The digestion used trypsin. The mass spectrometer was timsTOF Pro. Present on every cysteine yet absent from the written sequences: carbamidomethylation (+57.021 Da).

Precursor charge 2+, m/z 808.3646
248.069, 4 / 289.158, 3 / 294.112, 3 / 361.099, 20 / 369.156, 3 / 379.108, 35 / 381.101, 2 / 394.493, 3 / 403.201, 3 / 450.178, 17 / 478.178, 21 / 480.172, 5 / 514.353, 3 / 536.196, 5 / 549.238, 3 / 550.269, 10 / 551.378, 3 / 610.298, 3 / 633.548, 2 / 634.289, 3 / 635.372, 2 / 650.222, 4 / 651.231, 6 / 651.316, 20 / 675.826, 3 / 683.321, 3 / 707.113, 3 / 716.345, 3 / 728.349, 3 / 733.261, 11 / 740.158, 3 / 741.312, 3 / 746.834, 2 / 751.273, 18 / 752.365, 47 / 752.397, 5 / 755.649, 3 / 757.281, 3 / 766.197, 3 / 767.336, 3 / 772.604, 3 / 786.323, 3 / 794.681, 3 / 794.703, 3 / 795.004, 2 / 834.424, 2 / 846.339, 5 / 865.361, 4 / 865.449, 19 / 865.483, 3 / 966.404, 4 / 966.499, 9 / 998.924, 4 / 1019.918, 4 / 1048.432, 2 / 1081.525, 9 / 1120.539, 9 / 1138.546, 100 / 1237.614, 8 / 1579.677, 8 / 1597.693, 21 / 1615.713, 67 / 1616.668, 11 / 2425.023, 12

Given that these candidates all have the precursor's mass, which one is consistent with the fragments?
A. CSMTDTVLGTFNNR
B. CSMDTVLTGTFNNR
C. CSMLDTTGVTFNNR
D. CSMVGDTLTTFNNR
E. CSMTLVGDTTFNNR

Best fit: D

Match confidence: 99%
Assignments:
* 289.158 = y2 +NR
* 403.201 = y3 +N
* 550.269 = y4 +F
* 651.316 = y5 +T
* 752.365 = y6 +T
* 865.449 = y7 +L
* 966.499 = y8 +T
* 1081.525 = y9 +D
* 1138.546 = y10 +G
* 1237.614 = y11 +V
* 728.349 = y13++ +SM
* 248.069 = b2 +CS
* 379.108 = b3 +M
* 478.178 = b4 +V
* 650.222 = b6 +GD
* 751.273 = b7 +T
* 634.289 = y5-NH3
* 1120.539 = y10-H2O
* 610.298 = y11-H2O++
* 675.826 = y12-H2O++
* 361.099 = b3-H2O
* 733.261 = b7-H2O
* 846.339 = b8-H2O
* 1048.432 = b10-H2O
* 1615.713 = precursor